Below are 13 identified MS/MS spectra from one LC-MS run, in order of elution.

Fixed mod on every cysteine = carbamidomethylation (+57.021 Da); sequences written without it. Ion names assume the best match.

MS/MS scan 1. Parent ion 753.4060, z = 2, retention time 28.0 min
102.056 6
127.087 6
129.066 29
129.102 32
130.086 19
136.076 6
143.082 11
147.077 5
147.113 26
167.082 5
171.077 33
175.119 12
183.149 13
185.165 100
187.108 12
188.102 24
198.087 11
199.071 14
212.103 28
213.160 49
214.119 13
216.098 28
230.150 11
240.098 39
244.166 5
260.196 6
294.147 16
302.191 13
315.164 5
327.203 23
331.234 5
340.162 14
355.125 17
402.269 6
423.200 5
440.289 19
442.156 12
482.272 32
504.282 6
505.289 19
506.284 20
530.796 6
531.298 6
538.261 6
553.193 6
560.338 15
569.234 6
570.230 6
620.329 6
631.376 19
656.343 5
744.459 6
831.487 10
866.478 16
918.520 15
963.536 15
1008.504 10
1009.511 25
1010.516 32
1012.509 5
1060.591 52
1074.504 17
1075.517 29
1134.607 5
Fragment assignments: {"175.119": "y1 +R", "656.343": "y6", "866.478": "y8 +PI", "963.536": "y9 +P", "482.272": "y9++", "1060.591": "y10 +P", "530.796": "y10++", "187.108": "b2 +SV", "531.298": "y10++ isotope"}
Call: SVTSAPPPINAPQAR
Conf.: high, 90%

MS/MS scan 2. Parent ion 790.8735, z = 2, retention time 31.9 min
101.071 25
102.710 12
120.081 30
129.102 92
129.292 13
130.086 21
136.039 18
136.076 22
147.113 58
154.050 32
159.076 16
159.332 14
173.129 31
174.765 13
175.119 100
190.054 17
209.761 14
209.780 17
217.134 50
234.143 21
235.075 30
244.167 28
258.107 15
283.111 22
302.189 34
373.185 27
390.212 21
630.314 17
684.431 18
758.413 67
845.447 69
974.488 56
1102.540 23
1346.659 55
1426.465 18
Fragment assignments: {"175.119": "y1 +R", "758.413": "y7", "845.447": "y8 +S", "974.488": "y9 +E", "1102.540": "y10 +Q", "1346.659": "y12 +PF", "235.075": "b2 +SM(ox)", "373.185": "internal-PFQ", "101.071": "Q immonium", "120.081": "F immonium"}
Call: SM(ox)PFQESPSLQGTR
Conf.: high, 90%

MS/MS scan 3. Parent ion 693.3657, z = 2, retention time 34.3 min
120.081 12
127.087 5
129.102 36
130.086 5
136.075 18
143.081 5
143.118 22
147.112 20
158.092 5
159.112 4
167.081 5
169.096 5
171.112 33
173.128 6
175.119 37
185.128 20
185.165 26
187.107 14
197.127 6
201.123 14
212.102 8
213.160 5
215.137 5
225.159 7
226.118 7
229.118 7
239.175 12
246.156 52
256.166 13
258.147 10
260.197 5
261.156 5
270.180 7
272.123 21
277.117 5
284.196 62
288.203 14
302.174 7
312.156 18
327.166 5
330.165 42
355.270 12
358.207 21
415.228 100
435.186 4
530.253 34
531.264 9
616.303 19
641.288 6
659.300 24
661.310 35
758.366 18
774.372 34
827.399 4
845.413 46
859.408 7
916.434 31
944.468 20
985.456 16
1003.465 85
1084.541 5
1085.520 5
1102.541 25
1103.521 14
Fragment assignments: {"147.112": "y1 +K", "261.156": "y2 +N", "358.207": "y3 +P", "415.228": "y4 +G", "530.253": "y5 +D", "659.300": "y6 +E", "758.366": "y7 +V", "859.408": "y8 +T", "916.434": "y9 +G", "1003.465": "y10 +S", "1102.541": "y11 +V", "171.112": "b2 +LG", "284.196": "b3 +I", "129.102": "y1-H2O", "130.086": "y1-NH3", "641.288": "y6-H2O", "985.456": "y10-H2O", "143.118": "a2", "159.112": "internal-VS-CO", "169.096": "internal-VS-H2O", "173.128": "internal-TV-CO", "185.165": "internal-IV-CO", "187.107": "internal-VS", "201.123": "internal-TV", "212.102": "internal-PN", "213.160": "internal-IV", "229.118": "internal-VE", "270.180": "internal-GIV", "312.156": "internal-TVE-H2O", "330.165": "internal-TVE"}
Call: LGIVSGTVEDGPNK
Conf.: very high, 99%

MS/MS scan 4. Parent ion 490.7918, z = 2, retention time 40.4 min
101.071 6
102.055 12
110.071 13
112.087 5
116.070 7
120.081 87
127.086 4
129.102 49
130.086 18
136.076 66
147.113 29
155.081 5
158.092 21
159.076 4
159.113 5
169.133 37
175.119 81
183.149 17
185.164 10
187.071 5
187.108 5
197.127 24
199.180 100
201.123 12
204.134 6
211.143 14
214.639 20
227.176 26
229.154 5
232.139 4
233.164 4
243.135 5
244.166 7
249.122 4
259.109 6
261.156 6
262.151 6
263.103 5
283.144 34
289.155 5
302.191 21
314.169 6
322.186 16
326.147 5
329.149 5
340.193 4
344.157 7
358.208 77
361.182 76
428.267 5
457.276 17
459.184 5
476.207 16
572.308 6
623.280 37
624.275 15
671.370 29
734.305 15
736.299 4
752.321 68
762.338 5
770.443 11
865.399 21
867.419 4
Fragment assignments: {"147.113": "y1 +K", "204.134": "y2 +G", "261.156": "y3 +G", "358.208": "y4 +P", "457.276": "y5 +V", "572.308": "y6 +D", "671.370": "y7 +V", "770.443": "y8 +V", "211.143": "b2 +LP", "129.102": "y1-H2O", "130.086": "y1-NH3", "187.108": "y2-NH3", "183.149": "a2"}
Call: LPVVDVPGGK
Conf.: very high, 99%

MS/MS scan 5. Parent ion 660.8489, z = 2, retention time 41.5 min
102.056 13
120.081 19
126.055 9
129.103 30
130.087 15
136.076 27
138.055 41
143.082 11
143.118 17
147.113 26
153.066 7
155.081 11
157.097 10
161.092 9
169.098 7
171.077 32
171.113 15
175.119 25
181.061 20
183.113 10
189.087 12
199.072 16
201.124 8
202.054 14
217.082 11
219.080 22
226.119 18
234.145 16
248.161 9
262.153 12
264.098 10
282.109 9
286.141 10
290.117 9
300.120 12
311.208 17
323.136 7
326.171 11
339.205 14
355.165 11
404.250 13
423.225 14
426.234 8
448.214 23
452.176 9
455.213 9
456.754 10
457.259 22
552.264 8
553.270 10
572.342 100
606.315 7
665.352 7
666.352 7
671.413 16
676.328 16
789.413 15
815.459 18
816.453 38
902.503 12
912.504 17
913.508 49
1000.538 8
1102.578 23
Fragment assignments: {"147.113": "y1 +K", "234.145": "y2 +S", "404.250": "y4 +GL", "572.342": "y6 +PA", "671.413": "y7 +V", "171.113": "b2 +LG", "286.141": "b3 +D", "129.103": "y1-H2O", "130.087": "y1-NH3", "143.118": "a2", "226.119": "internal-PAG", "339.205": "internal-PAGL", "426.234": "internal-PAGLS", "136.076": "Y immonium"}
Call: LGDNSYVPAGLSK
Conf.: high, 90%

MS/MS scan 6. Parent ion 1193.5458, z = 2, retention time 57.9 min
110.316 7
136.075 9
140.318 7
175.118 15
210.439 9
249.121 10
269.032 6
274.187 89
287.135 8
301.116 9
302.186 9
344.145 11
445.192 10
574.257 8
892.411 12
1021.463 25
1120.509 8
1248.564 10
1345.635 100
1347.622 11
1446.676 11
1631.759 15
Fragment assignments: {"175.118": "y1 +R", "274.187": "y2 +V", "892.411": "y9", "1021.463": "y10 +E", "1120.509": "y11 +V", "1248.564": "y13 +GA", "1345.635": "y14 +P", "1446.676": "y15 +T", "1631.759": "y17 +GQ", "249.121": "b2 +FT", "574.257": "b5-H2O", "1347.622": "b13-H2O", "287.135": "internal-GQT", "344.145": "internal-LDD", "445.192": "internal-TLDD", "136.075": "Y immonium"}
Call: FTLDDYGQTPGAVESSANSGDVR
Conf.: high, 90%

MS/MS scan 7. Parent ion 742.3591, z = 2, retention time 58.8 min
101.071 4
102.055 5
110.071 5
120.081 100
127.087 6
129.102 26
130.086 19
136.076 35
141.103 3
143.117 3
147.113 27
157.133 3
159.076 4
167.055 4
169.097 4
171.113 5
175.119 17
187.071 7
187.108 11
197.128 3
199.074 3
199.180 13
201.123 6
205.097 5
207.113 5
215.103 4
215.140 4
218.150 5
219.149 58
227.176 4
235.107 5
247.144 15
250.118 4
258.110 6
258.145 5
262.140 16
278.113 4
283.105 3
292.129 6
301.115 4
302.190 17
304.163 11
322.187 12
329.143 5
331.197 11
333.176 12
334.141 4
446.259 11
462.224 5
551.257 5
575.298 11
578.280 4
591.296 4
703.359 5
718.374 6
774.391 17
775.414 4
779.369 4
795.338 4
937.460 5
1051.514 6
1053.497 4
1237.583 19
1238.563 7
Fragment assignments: {"147.113": "y1 +K", "262.140": "y2 +D", "333.176": "y3 +A", "446.259": "y4 +L", "575.298": "y5 +E", "703.359": "y6 +Q", "774.391": "y7 +A", "937.460": "y8 +Y", "1051.514": "y9 +N", "1237.583": "y11 +GE", "247.144": "b2 +VF", "304.163": "b3 +G", "129.102": "y1-H2O", "130.086": "y1-NH3", "219.149": "a2", "159.076": "internal-GE-CO", "187.071": "internal-GE", "205.097": "internal-FG", "207.113": "internal-YA-CO", "235.107": "internal-YA", "250.118": "internal-NY-CO", "258.110": "internal-QE", "278.113": "internal-NY", "283.105": "internal-GEN-H2O", "301.115": "internal-GEN", "329.143": "internal-AQE", "334.141": "internal-FGE", "101.071": "Q immonium", "102.055": "E immonium", "120.081": "F immonium", "136.076": "Y immonium"}
Call: VFGENYAQELADK
Conf.: very high, 99%

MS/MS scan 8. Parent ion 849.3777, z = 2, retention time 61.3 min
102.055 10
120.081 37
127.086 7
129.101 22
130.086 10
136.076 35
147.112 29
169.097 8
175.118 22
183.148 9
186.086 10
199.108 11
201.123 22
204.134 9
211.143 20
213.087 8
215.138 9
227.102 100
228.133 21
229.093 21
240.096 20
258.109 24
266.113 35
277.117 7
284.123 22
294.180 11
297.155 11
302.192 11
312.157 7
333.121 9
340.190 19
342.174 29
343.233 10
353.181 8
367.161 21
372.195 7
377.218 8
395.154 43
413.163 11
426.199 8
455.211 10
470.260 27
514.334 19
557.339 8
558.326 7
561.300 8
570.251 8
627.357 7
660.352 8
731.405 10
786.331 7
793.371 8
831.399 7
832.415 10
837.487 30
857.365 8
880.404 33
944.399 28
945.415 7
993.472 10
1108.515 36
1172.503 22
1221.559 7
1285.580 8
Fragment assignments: {"147.112": "y1 +K", "294.180": "y2 +F", "570.251": "y4 +EM(ox)", "786.331": "y6 +TD", "857.365": "y7 +A", "944.399": "y8 +S", "1172.503": "y10 +DL", "1285.580": "y11 +I", "284.123": "b3 +EGP", "413.163": "b4 +E", "129.101": "y1-H2O", "130.086": "y1-NH3", "377.218": "y3-CH4SO", "793.371": "y7-CH4SO", "880.404": "y8-CH4SO", "1108.515": "y10-CH4SO", "266.113": "b3-H2O", "395.154": "b4-H2O", "102.055": "a1", "455.211": "internal-PEID", "120.081": "F immonium"}
Call: EGPEIDLSATDEM(ox)FK
Conf.: high, 90%

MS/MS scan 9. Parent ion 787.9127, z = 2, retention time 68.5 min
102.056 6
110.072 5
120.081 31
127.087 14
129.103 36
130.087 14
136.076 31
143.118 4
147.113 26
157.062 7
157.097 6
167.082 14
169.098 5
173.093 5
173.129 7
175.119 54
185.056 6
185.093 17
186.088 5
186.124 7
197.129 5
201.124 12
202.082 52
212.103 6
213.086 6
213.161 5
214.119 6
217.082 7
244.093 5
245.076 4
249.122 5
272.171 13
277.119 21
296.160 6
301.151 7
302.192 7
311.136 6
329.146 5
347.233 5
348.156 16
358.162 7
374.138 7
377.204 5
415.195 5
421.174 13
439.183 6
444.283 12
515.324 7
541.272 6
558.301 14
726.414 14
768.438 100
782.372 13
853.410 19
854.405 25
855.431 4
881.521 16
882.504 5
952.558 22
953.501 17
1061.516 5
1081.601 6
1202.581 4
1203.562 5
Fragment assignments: {"175.119": "y1 +R", "558.301": "y6", "768.438": "y8 +PL", "881.521": "y9 +L", "952.558": "y10 +A", "1081.601": "y11 +E", "541.272": "y6-NH3", "329.146": "b4-H2O", "348.156": "internal-FEA", "102.056": "E immonium", "120.081": "F immonium"}
Call: SGTTFEALPLPGSAAR
Conf.: high, 90%

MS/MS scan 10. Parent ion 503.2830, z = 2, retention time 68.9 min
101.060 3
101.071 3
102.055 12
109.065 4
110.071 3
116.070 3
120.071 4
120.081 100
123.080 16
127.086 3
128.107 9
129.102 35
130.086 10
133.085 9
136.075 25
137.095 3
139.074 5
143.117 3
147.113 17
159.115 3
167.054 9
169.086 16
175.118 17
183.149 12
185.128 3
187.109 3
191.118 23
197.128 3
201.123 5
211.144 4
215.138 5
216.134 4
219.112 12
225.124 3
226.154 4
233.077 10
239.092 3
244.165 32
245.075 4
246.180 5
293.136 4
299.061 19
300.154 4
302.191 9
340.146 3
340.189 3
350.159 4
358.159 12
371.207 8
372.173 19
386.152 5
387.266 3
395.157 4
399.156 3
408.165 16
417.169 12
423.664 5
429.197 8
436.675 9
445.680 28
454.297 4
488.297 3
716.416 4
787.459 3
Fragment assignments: {"147.113": "y1 +K", "246.180": "y2 +V", "716.416": "y6", "787.459": "y7 +A", "219.112": "b2 +FA", "129.102": "y1-H2O", "130.086": "y1-NH3", "191.118": "a2", "300.154": "internal-ALD", "340.146": "internal-LDE-H2O", "358.159": "internal-LDE", "429.197": "internal-ALDE", "102.055": "E immonium", "120.081": "F immonium"}
Call: FAALDELVK
Conf.: high, 95%

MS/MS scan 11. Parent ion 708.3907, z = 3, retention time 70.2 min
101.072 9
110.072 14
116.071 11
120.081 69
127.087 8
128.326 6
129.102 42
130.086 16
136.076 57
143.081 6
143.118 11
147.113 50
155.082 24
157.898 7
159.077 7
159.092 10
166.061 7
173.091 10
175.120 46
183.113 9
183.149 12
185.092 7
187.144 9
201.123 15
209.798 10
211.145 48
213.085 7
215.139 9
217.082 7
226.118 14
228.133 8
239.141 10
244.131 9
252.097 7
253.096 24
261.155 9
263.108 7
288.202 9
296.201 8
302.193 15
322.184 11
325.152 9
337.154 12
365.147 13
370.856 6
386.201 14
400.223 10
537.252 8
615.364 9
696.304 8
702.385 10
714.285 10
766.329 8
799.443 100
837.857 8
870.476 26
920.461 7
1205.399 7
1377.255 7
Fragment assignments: {"175.120": "y1 +R", "615.364": "y6", "702.385": "y7 +S", "799.443": "y8 +P", "400.223": "y8++", "870.476": "y9 +A", "173.091": "b2 +AT", "244.131": "b3 +A", "386.201": "b5 +AA", "155.082": "b2-H2O", "226.118": "b3-H2O", "101.072": "Q immonium"}
Call: ATAAAVVNNLNTLAPSAAVQAR
Conf.: high, 90%

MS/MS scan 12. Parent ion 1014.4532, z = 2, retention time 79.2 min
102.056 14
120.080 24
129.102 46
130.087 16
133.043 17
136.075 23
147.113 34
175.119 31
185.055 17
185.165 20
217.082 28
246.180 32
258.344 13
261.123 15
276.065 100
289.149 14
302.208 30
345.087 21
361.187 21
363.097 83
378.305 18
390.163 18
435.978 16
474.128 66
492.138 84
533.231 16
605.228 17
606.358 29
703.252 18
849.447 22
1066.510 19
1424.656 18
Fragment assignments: {"147.113": "y1 +K", "246.180": "y2 +V", "606.358": "y5 +NFV", "849.447": "y8 +AGD", "276.065": "b2 +CD", "363.097": "b3 +S", "492.138": "b4 +E", "605.228": "b5 +I", "129.102": "y1-H2O", "130.087": "y1-NH3", "345.087": "b3-H2O", "474.128": "b4-H2O", "133.043": "a1", "217.082": "internal-SE", "361.187": "internal-NFV", "102.056": "E immonium", "120.080": "F immonium"}
Call: CDSEIATWSEAGDNFVVK
Conf.: high, 90%

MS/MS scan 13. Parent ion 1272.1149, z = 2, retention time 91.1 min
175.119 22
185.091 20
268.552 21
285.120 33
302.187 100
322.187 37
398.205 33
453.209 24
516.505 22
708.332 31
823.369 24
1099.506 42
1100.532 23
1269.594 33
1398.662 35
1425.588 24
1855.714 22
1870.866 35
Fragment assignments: {"175.119": "y1 +R", "322.187": "y2 +F", "708.332": "y5 +QEE", "823.369": "y6 +D", "1099.506": "y8 +YL", "1269.594": "y10 +GI", "1398.662": "y11 +E", "1870.866": "y16", "285.120": "b4-H2O", "398.205": "b5-H2O"}
Call: SASGIASVASTNVEGIYLDQEEFR
Conf.: high, 90%

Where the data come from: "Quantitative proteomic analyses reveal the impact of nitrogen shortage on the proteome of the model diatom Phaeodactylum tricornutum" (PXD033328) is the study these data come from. The sample was obtained from Phaeodactylum tricornutum. 20 µg protein stacked in NuPAGE gel, in-gel trypsin digestion, tip-based strong cation exchange into 4 fractions, C18 desalting; nanoLC (Reprosil C18, 140 min gradient) on Q Exactive HF, data-dependent MS/MS. Experimental condition: strain: Pt1 CCMP2561; material: cells; time: 7 days. Protein cleavage by trypsin. Spectra from Q Exactive HF, fragmentation method HCD.